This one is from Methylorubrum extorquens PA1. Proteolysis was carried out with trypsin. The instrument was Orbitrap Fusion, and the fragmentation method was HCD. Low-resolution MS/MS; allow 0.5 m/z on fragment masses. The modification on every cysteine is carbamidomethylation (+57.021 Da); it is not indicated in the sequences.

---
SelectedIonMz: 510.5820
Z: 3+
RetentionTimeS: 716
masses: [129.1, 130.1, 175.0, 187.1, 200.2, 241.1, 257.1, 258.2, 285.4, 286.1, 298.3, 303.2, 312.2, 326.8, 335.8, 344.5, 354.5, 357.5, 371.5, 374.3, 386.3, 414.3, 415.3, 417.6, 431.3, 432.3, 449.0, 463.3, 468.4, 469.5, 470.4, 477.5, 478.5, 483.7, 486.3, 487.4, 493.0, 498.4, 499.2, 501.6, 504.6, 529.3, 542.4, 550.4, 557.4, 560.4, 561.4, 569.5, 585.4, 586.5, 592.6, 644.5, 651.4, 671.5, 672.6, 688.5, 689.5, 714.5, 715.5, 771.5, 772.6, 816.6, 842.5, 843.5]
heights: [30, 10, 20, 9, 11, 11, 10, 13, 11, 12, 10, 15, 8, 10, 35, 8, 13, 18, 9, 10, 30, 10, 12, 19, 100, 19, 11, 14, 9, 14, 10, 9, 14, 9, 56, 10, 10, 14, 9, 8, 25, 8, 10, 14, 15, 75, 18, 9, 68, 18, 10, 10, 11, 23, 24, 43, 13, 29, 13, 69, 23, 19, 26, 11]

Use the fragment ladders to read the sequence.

For the precursor at m/z 510.5820 in charge state 3+, the neutral mass is 1528.724 Da.

y series, reading in from the C-terminus, initial value water plus a proton (19.018):
y2 303.2: +284.2 = a mass that would fit F + H, or H + M(+15.99), or K/Q + R
y3 374.3: +71.1 = A
y4 431.3: +57.0 = G
y5 560.4: +129.1 = E
y6 688.5: +128.1 = K/Q
y ion 816.6: +128.1 = a mass that would fit K/Q, or A + G
Going from the last y ion to the whole peptide (MH+): 713.1 = an unresolved gap

The b series goes from the N-terminus, and its starting value is a proton (1.007):
b ion 415.3: +414.3 = an unresolved gap
b ion 486.3: +71.0 = A
b ion 585.4: +99.1 = V
b ion 714.5: +129.1 = E
b ion 771.5: +57.0 = G
b ion 842.5: +71.0 = A

Partial sequence: <414.3>AVEGA(K/Q)EGA<284.2>.

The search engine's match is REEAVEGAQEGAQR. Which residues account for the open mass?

414.3 Da is REE, whose residues add up to 414.186.
284.2 Da is QR, whose residues add up to 284.160.
The peptide's calculated mass is 1528.723 Da.

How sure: 0.99
Peaks accounted for:
431.3  y4+
560.4  y5+
771.5  b7+
585.4  b5+
486.3  b4+
688.5  y6+
386.3  b7++
714.5  b6+
842.5  b8+
772.6  b7+ M+1
432.3  y4+ M+1
816.6  y8+
561.4  y5+ M+1
586.5  b5+ M+1
557.4  a5+
303.2  y2+
550.4  b10++
715.5  b6+ M+1
689.5  y6+ M+1
415.3  b3+
843.5  b8+ M+1
542.4  y5-H2O+
374.3  y3+
487.4  b4+ M+1
414.3  y4-NH3+